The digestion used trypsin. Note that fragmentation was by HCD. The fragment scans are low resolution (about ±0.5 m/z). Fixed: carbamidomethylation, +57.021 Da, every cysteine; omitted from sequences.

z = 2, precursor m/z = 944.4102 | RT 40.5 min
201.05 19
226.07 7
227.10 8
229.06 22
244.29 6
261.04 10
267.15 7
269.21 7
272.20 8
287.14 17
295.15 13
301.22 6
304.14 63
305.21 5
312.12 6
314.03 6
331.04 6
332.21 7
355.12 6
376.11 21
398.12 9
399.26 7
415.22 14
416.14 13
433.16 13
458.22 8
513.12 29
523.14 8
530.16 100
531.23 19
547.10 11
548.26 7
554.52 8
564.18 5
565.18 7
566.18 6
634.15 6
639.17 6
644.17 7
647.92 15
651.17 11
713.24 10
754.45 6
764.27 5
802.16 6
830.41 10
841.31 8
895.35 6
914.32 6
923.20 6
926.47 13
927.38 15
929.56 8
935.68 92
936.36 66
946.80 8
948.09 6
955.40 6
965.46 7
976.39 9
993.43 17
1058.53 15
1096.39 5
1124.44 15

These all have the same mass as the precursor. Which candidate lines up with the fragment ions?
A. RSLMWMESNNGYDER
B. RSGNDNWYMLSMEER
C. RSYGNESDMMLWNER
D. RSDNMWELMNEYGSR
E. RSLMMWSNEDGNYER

The answer is B.

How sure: 99%
Interpreted peaks: b2-H2O at 226.07, b2-NH3 at 227.10, y2-NH3 at 287.14, b3 at 301.22, y2 at 304.14, b4-NH3 at 398.12, b4 at 415.22, y3 at 433.16, b5-NH3 at 513.12, b5 at 530.16, b5 isotope at 531.23, y4 at 564.18, y5-NH3 at 634.15, b6 at 644.17, y5 at 651.17, y6 at 764.27, b7 at 830.41, y7 at 895.35, prec-H2O++ at 935.68, prec-NH3++ at 936.36, a8 at 965.46, b8-NH3 at 976.39, b8 at 993.43, y8 at 1058.53, b9 at 1124.44